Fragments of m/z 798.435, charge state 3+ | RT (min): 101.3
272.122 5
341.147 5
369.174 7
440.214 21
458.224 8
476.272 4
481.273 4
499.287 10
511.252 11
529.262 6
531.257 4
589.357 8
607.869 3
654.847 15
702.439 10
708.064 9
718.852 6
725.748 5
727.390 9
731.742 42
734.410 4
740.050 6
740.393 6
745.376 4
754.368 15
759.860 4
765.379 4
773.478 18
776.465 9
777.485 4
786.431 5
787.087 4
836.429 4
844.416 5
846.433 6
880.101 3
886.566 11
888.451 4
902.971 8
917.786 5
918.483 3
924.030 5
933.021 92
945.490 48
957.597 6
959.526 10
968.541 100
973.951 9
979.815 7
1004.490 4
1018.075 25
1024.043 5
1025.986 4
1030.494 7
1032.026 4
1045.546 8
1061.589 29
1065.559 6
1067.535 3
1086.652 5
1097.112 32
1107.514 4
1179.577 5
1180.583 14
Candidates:
- AQ[Deamidated]ASVAPTDHSLKEAIALIQ[Deamidated]SLK 98%
Modifications: deamidation on Q2 and deamidation on Q20
Theoretical neutral mass: 2392.2850 Da
Explained intensity: 69%
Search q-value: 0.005
Annotation: 272.122 [b3]; 341.147 [b4-H2O]; 440.214 [b5-H2O]; 458.224 [b5]; 476.272 [y4]; 511.252 [b6-H2O]; 529.262 [b6]; 589.357 [y5]; 607.869 [y11^2+]; 702.439 [y6]; 708.064 [y20^3+]; 718.852 [b14^2+]; 731.742 [y21^3+]; 745.376 [b15-H2O^2+]; 754.368 [b15^2+]; 773.478 [y7]; 776.465 [y14^2+]; 846.433 [b17^2+]; 886.566 [y8]; 902.971 [b18^2+]; 924.030 [y17-H2O^2+]; 933.021 [y17^2+]; 957.597 [y9]; 959.526 [b19^2+]; 968.541 [y18^2+]; 1018.075 [y19^2+]; 1024.043 [b20^2+]; 1061.589 [y20^2+]; 1086.652 [y10]; 1097.112 [y21^2+]; 1179.577 [b12]

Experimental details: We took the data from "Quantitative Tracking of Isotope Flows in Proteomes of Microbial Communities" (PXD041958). Protein cleavage by trypsin. MS2 spectra: CID, acquired on LTQ Orbitrap Velos.